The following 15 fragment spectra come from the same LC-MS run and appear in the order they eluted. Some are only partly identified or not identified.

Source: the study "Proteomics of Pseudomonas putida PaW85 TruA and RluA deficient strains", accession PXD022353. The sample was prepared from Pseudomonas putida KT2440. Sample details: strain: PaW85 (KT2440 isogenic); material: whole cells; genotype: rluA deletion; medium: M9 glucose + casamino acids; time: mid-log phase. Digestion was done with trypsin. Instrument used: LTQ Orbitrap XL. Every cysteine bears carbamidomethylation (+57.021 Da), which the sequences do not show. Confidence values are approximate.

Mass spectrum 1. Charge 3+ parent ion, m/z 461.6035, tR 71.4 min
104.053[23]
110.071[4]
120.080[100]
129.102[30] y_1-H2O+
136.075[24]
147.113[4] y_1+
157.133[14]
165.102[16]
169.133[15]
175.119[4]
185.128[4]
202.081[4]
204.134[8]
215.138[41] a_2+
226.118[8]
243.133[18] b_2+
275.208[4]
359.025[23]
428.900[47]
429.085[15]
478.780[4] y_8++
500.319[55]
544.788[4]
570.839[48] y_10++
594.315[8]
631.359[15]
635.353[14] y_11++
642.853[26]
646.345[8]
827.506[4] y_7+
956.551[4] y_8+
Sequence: LEALEGEIRKPK
Confidence in the match: 0.90

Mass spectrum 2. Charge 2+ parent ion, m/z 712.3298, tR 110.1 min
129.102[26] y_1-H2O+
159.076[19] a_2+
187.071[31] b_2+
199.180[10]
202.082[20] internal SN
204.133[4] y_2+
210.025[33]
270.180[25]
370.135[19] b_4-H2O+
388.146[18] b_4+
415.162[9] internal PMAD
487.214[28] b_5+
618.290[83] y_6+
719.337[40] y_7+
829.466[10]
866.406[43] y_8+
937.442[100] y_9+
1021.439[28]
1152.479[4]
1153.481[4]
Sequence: DASNVAFTPMADGK
Confidence in the match: 0.99

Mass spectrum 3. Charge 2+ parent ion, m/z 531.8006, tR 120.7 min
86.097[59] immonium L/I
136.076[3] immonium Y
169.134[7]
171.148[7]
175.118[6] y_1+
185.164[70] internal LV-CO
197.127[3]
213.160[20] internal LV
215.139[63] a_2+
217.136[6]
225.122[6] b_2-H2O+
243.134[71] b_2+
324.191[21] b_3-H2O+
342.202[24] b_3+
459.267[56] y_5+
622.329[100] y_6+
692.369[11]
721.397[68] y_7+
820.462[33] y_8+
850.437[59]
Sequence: ELVVYGGIGR
Confidence in the match: 0.99

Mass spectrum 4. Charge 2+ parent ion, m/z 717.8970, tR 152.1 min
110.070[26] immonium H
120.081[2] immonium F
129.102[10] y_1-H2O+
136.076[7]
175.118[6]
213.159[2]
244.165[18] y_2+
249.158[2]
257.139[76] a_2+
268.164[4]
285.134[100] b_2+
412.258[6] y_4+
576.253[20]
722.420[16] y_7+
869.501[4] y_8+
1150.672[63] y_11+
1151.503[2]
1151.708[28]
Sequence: HFPLAFPVNPAPK
Confidence in the match: 0.90

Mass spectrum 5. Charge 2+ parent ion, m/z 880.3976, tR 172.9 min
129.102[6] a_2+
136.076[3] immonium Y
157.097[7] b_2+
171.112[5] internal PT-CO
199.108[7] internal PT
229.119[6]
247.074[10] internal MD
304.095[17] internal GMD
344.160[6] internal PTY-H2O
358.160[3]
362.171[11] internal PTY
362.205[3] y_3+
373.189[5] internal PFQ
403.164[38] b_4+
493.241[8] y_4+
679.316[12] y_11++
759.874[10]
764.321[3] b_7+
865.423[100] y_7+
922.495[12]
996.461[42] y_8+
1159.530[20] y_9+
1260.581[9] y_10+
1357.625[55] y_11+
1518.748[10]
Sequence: VGMDPTYMPFQMTNK
Confidence in the match: 0.99

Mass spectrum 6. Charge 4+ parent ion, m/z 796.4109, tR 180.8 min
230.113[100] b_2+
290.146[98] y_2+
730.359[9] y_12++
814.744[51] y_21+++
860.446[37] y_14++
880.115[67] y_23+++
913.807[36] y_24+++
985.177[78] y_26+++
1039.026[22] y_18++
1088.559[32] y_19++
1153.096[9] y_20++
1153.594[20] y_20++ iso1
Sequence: TQTLTPVHEVNSGVFLAHATIYRELDDR
Confidence in the match: 0.90

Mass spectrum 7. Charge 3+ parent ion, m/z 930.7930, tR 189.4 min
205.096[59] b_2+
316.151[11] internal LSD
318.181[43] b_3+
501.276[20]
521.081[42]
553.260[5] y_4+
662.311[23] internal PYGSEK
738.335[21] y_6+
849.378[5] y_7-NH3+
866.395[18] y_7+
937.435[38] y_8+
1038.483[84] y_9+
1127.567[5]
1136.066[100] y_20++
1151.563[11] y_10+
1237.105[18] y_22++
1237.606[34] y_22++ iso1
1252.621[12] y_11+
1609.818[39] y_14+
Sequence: GFLSDPYGSEKPLFTITAQNADQYK
Confidence in the match: 0.90

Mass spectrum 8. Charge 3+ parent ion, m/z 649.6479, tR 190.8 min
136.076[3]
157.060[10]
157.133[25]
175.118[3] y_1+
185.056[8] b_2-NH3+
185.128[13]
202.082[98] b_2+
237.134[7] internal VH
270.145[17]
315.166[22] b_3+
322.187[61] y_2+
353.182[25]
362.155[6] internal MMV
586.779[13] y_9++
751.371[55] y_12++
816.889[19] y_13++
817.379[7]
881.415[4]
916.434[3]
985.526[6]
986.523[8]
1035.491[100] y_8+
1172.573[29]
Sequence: SNLMMVVHPELMQDFR
Confidence in the match: 0.90

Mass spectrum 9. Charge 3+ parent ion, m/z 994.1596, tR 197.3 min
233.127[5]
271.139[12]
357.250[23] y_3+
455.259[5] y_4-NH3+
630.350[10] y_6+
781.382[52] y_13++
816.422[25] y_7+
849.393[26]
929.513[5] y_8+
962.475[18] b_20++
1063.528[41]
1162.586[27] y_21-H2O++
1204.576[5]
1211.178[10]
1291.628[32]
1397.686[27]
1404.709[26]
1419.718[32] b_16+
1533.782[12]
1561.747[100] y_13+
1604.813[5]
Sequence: GTGPGGLVLAGHSDTVPYDEQLWASDPLK
Confidence in the match: 0.60

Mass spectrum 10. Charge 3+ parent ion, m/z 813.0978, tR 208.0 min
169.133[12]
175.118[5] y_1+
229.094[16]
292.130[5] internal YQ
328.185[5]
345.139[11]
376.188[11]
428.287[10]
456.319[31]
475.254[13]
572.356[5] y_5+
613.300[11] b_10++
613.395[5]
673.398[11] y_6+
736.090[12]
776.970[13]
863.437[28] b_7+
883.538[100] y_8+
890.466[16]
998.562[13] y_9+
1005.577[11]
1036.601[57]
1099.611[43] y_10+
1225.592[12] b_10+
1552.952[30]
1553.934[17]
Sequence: NLHQQLEYQAITDPLTGLLNR
Confidence in the match: 0.90

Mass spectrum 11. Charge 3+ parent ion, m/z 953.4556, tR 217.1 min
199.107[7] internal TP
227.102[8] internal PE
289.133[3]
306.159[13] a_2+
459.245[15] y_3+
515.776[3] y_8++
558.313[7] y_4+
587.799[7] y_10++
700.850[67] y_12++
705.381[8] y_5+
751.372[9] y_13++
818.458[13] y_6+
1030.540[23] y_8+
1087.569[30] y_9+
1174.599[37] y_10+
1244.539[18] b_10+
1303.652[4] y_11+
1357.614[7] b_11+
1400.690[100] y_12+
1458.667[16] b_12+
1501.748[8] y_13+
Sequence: WFNDEKGYGFITPESGPDLFVHFR
Confidence in the match: 0.90

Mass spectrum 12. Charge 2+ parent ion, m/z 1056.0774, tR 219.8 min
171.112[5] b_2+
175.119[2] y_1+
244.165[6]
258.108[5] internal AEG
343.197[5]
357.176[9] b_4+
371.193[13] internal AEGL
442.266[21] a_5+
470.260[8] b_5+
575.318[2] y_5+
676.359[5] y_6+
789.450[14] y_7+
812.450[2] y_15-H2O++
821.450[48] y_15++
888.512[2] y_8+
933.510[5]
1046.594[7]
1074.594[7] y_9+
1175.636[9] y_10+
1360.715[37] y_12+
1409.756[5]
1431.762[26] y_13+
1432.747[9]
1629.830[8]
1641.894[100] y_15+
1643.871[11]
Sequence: VAEGLPLAGQTWVLTGTLER
Confidence in the match: 0.99

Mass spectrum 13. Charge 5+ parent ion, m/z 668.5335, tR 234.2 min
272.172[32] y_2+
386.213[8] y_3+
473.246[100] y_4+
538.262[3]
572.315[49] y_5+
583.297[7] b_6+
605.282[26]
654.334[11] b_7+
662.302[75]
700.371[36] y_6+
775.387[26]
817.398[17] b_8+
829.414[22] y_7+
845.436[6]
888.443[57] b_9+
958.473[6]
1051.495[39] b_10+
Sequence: FVGHAAAYAYLAMQDAIKDSGLSEEQVSNPR
Confidence in the match: 0.90

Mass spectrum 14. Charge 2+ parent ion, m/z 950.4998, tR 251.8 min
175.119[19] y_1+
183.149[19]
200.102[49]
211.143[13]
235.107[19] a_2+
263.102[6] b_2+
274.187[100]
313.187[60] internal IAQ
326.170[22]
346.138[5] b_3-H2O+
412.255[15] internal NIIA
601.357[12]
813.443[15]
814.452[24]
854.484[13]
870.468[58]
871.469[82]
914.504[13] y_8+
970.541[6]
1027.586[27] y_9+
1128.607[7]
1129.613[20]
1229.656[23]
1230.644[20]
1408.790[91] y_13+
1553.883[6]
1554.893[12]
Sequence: DFTQPGNIIAEIAQLNR
Confidence in the match: 0.90

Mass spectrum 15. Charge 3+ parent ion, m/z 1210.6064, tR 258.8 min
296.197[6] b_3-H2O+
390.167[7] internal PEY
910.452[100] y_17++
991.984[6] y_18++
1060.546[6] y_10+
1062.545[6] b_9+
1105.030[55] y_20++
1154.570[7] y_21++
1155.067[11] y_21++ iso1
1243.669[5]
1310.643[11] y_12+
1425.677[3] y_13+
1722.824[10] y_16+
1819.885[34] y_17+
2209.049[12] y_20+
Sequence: LSLYEIDDLLFVPEYPPSIDSYGGYVSLATHR
Confidence in the match: 0.90